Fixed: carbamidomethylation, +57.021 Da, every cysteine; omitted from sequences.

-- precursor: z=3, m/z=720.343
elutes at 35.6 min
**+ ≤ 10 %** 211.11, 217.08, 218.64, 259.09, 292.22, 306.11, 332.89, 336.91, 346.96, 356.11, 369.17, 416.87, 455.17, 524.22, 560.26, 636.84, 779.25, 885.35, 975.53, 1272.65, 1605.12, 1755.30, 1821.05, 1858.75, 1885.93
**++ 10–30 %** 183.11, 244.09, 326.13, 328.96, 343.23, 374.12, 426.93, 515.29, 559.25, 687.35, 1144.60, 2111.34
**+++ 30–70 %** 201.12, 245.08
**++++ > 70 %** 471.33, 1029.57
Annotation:
343.23  y3 +PVK
471.33  y4 +K
1029.57  y9
515.29  y9++
1144.60  y10 +D
1272.65  y11 +Q
211.11  b2-H2O
326.13  b3-H2O
455.17  b4-H2O
201.12  a2
217.08  internal-DE-CO
244.09  internal-QD
245.08  internal-DE
259.09  internal-EE
306.11  internal-SW(diox)
356.11  internal-DEE-H2O
369.17  internal-DPGV
374.12  internal-DEE
559.25  internal-PGVSW(diox)
687.35  internal-PGVSW(diox)K
Suggested sequence: EVDEEEGVQDPGVSW(diox)KPVK (outside chance)

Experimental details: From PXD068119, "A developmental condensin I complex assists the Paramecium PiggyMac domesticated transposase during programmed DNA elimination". Sample source (organism): Paramecium tetraurelia. The study asks how the Paramecium PiggyMac (Pgm) domesticated transposase and its PgmL partners are targeted during programmed DNA elimination. Proximity labelling proteomes of Pgm and PgmL4a revealed condensin I subunits, and immunoprecipitations of a developmental condensin tested its physical links to the cleavage machinery. enzyme=trypsin. Analysis was carried out on timsTOF Pro 2.